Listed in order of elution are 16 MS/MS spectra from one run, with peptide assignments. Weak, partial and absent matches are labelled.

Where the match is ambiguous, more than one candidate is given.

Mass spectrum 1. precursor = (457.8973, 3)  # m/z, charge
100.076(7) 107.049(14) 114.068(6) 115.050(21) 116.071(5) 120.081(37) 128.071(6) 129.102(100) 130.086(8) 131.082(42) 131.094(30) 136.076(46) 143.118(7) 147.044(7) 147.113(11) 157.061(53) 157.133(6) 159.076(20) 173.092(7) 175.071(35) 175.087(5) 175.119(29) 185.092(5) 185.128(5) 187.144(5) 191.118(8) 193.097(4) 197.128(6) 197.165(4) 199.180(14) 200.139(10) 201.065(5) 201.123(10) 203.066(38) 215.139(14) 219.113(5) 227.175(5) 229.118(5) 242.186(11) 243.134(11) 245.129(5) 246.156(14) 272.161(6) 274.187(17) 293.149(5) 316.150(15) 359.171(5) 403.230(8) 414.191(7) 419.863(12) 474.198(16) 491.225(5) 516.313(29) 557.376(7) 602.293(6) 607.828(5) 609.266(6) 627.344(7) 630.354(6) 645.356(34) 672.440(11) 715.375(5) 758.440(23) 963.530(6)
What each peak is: no assignments
Plausible peptides: none found
Some peaks fit a peptide that may have been co-isolated: SALEIEVR (2+), giving b2 159.076 | y1 175.119 | b3 272.161 | y2 274.187 | y3 403.230 | y4 516.313 | y5 645.356 | y6 758.440

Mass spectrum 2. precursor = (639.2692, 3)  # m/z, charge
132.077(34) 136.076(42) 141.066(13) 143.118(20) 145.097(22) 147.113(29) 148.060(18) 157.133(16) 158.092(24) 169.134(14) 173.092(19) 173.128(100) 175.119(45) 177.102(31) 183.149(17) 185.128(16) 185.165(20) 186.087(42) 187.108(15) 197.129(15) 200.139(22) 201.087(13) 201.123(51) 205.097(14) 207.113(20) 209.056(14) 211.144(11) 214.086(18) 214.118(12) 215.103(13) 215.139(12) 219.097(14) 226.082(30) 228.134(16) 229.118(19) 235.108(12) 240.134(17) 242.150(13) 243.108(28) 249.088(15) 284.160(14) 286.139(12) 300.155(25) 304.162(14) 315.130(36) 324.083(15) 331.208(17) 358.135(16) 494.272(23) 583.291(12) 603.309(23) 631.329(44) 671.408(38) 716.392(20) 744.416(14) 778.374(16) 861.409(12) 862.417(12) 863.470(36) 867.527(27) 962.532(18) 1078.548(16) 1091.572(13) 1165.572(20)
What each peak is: no assignments
Plausible peptides: unassigned
Some peaks fit a peptide that may have been co-isolated: SLTADDFSGNYIHYGVR (3+), giving y1 175.119 | b2 201.123 | y3 331.208 | y4 494.272 | y5 631.329 | y6 744.416 | y9 1078.548 | y10 1165.572

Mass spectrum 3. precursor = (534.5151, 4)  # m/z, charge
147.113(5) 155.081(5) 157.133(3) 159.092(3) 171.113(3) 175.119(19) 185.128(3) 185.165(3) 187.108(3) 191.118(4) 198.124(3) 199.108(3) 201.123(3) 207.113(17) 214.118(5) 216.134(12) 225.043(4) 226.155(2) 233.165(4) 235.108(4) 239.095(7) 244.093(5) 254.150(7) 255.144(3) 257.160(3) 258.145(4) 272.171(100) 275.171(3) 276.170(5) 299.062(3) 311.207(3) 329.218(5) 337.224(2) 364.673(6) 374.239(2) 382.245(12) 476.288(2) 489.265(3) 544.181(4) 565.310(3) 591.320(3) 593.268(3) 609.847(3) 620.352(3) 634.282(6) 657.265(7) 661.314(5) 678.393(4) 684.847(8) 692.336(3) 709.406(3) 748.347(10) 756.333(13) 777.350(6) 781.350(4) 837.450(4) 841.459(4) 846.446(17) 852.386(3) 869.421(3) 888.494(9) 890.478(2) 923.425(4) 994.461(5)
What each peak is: y1 175.119 | y2 272.171 | y7 777.350 | b5 544.181 | b6 657.265 | b7 756.333 | b8 869.421 | y2-NH3 255.144 | b6-CH4SO 593.268 | b7-CH4SO 692.336 | b18-NH3²⁺ 923.425 | internal AAA 214.118 | internal GEG 244.093
Plausible peptides:
1. GSM(ox)DHLVIAAAFKGEGFDPR isolated at M+1 - 0.90
Stretches of unproven order: G1-H5, A9-K13, G14-D18

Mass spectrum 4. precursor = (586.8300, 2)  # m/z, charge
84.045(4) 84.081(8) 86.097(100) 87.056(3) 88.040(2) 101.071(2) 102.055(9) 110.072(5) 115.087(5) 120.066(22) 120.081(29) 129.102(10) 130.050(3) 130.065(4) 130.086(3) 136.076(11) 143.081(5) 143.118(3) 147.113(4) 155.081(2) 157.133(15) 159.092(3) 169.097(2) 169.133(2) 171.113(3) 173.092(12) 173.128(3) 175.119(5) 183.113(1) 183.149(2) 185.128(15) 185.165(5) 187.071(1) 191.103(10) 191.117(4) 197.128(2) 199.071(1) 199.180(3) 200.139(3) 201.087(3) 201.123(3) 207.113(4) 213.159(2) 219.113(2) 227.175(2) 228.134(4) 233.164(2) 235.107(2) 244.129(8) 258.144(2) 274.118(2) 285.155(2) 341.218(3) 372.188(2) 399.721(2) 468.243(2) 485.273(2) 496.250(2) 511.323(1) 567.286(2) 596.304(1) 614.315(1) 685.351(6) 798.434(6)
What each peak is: no assignments
Plausible peptides: no peptide assigned

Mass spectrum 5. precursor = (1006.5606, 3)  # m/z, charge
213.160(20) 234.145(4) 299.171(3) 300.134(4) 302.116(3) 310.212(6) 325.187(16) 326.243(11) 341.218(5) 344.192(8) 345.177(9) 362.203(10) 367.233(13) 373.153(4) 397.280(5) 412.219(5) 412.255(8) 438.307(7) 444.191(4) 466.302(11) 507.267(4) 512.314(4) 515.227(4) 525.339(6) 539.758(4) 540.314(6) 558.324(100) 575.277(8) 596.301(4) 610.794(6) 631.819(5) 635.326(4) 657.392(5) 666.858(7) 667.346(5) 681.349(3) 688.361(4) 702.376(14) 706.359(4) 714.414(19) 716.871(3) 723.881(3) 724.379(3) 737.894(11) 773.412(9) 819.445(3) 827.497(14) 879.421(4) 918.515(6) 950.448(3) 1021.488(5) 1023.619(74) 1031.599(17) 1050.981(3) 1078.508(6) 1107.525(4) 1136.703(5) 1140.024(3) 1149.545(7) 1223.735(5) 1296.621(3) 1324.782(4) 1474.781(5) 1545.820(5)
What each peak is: no assignments
Plausible peptides: not identified

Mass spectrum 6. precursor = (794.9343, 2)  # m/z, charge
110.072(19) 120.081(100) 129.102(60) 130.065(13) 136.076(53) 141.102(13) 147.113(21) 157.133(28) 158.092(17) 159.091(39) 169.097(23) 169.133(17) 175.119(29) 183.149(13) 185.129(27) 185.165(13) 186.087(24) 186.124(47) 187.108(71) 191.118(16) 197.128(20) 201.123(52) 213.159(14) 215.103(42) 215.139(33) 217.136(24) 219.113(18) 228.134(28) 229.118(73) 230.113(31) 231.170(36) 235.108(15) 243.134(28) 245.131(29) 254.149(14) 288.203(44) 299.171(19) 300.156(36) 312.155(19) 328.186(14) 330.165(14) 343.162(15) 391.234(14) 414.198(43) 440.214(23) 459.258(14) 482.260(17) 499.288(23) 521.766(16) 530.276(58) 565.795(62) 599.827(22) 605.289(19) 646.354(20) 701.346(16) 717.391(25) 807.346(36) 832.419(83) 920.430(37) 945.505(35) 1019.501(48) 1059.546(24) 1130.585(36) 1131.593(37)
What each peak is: no assignments
Plausible peptides: unassigned
Some peaks fit a peptide that may have been co-isolated: DLTQIVLSDSDDLR (2+), giving y1 175.119 | b2 229.118 | y2 288.203 | b3 330.165 | y5 605.289 | y7 807.346 | y8 920.430 | y9 1019.501

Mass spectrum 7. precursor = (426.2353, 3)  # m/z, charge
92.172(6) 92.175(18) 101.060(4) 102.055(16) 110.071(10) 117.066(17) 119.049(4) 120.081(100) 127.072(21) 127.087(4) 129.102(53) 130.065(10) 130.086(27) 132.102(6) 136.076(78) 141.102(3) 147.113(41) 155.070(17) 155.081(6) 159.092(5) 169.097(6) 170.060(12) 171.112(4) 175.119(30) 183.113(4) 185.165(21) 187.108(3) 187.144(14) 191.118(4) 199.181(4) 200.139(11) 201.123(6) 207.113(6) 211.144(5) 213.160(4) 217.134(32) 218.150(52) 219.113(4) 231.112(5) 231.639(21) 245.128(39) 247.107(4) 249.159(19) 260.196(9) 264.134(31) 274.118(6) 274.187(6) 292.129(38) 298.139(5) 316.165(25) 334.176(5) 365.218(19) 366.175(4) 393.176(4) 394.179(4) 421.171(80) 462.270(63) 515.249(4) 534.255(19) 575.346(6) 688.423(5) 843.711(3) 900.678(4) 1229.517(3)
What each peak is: no assignments
Plausible peptides: unknown

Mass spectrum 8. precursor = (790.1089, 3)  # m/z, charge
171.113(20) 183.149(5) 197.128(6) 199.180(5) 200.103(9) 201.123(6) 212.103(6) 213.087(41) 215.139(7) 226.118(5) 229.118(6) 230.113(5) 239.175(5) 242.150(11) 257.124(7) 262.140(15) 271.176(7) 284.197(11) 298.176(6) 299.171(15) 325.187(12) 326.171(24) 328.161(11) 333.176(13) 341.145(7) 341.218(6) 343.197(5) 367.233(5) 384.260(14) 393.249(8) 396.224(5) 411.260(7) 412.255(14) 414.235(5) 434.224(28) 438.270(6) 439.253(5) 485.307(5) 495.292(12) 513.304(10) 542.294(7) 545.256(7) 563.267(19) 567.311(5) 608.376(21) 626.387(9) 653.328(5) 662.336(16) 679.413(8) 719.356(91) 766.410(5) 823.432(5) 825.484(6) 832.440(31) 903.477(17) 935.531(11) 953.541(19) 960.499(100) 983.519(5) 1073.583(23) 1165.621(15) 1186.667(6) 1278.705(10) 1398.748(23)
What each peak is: no assignments
Plausible peptides: no reliable match

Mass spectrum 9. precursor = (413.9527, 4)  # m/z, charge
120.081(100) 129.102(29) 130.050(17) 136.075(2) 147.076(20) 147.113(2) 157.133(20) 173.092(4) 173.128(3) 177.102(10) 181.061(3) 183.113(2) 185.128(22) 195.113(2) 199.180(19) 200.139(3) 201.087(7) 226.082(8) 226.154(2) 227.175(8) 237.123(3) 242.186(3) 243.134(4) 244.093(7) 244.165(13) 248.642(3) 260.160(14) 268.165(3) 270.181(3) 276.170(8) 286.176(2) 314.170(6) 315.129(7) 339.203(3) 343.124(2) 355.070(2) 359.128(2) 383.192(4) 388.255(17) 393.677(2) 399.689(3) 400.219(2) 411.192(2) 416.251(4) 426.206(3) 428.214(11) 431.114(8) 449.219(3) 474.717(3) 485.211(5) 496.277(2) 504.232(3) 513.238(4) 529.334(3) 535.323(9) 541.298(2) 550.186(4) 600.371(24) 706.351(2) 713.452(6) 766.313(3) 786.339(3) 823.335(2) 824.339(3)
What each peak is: no assignments
Plausible peptides: none found

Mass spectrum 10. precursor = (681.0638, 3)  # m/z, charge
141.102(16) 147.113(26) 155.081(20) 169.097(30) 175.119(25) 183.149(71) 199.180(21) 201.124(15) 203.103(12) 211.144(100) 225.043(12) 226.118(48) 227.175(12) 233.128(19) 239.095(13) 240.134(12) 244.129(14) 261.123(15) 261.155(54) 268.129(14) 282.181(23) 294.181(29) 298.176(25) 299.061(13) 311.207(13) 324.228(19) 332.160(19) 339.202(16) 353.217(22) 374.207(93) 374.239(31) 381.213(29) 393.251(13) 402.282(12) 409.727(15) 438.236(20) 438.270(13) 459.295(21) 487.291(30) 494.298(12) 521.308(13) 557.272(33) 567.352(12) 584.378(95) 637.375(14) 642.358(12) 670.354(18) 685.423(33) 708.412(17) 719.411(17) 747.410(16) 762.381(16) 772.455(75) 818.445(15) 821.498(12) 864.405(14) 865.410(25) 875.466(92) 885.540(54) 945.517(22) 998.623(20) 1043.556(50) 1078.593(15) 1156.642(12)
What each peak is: no assignments
Plausible peptides: unidentified
Some peaks fit a peptide that may have been co-isolated: TTIIGASGYTGAELALMVFK (3+), giving y1 147.113 | b2 203.103 | y2 294.181 | y3 393.251 | y5 637.375 | y6 708.412 | y7 821.498 | y10 1078.593

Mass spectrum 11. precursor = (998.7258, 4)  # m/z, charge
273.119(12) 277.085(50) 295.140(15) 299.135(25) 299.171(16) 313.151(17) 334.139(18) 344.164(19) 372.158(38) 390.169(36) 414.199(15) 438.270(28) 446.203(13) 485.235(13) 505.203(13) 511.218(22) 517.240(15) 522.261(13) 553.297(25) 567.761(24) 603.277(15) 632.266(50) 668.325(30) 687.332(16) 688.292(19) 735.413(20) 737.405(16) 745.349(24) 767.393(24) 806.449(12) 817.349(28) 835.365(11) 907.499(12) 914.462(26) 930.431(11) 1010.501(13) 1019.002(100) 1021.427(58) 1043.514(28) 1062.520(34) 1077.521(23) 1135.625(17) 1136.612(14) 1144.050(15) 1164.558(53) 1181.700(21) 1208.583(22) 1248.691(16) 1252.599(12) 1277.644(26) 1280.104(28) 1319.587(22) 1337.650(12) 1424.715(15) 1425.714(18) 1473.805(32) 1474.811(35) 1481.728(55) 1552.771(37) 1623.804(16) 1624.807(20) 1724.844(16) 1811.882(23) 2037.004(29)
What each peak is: no assignments
Plausible peptides: none found

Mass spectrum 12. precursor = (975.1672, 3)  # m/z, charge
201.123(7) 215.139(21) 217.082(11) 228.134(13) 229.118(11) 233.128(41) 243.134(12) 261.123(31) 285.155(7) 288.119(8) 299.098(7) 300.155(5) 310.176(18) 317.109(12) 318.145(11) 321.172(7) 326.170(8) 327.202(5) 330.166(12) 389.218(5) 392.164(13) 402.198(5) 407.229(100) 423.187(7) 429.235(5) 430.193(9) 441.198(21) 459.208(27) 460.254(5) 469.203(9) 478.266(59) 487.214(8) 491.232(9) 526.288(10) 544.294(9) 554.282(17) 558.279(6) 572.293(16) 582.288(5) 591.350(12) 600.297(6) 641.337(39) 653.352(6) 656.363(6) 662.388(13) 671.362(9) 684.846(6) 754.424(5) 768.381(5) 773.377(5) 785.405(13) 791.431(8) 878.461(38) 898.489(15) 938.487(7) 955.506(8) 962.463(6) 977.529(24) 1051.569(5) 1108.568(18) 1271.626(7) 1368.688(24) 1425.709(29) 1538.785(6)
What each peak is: no assignments
Plausible peptides: no confident match

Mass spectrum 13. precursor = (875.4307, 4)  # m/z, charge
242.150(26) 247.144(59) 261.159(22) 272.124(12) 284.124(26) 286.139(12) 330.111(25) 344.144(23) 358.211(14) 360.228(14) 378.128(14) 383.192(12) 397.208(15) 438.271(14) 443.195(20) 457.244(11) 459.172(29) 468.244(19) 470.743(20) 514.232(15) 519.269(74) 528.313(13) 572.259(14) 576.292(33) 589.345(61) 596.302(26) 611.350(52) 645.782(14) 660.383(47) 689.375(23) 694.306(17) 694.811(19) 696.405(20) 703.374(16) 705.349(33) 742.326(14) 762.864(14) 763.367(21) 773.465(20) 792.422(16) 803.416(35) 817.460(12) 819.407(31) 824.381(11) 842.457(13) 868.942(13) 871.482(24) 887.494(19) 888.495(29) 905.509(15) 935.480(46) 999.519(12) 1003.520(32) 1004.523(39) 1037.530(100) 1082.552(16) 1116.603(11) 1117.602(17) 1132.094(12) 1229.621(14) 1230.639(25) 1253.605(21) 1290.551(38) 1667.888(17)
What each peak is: no assignments
Plausible peptides: no reliable match

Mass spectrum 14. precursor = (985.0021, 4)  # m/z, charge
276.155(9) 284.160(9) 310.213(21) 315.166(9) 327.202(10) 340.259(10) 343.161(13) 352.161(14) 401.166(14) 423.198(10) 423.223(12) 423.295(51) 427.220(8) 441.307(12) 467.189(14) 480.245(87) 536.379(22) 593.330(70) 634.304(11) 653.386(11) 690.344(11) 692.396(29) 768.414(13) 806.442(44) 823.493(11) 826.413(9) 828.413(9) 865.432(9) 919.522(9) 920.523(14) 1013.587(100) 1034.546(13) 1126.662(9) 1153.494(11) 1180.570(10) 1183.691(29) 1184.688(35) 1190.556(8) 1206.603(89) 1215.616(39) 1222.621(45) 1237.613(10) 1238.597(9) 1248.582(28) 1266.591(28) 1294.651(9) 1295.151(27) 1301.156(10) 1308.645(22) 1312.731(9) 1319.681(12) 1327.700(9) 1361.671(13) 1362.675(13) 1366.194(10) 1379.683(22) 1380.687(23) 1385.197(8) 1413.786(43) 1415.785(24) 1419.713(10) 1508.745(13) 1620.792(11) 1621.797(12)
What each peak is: no assignments
Plausible peptides: unidentified

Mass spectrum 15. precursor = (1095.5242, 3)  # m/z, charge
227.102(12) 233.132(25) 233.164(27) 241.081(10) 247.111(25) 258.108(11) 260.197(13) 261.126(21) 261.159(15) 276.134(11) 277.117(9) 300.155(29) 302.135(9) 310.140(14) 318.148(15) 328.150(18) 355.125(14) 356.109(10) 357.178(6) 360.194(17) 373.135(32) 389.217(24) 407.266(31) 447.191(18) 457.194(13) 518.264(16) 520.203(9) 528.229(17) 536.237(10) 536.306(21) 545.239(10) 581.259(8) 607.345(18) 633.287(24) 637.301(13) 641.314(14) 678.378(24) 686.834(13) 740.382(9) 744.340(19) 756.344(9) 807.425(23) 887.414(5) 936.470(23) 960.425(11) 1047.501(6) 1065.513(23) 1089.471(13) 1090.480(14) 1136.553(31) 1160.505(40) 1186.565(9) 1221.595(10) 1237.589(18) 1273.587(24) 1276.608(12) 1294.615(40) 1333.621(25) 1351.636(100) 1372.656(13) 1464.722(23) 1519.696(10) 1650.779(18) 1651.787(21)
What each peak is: no assignments
Plausible peptides: unassigned
Some peaks fit a peptide that may have been co-isolated: LFQEDPETEAIVM(ox)IGEIGGTAEEEAAEFIK (3+), giving y2 260.197 | b2 261.159 | b3 389.217 | y3 407.266 | b4 518.264 | y4 536.306 | y5 607.345 | b5 633.287 | y6 678.378 | y7 807.425 | y8 936.470 | b8 960.425 | y9 1065.513 | b9 1089.471 | y10 1136.553 | b10 1160.505 | y11 1237.589 | b11 1273.587 | y12 1294.615 | y13 1351.636 | b12 1372.656 | y14 1464.722 | b13 1519.696 | y16 1650.779

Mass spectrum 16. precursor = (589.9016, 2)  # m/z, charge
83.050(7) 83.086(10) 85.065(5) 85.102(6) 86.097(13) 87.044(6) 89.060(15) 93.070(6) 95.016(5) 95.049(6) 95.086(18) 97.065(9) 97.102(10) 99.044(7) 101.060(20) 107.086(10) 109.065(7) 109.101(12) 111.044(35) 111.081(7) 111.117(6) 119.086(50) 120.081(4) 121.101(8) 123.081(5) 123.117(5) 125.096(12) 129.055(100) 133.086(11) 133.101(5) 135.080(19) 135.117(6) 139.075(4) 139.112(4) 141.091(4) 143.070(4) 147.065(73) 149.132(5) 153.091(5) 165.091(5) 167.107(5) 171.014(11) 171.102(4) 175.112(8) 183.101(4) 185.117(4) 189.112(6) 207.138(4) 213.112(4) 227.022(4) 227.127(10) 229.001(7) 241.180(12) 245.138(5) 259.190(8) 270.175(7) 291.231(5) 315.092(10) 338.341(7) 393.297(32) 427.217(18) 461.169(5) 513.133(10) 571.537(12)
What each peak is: no assignments
Plausible peptides: no peptide assigned

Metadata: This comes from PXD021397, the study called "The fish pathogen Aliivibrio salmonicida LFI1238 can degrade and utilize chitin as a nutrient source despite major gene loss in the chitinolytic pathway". Organism: Aliivibrio salmonicida LFI1238. Sample details: strain: LFI1238; medium: minimal medium with 1% beta-chitin as sole carbon source; time: mid-exponential phase. Proteolysis was carried out with trypsin. Fragmentation: HCD; instrument: Q Exactive.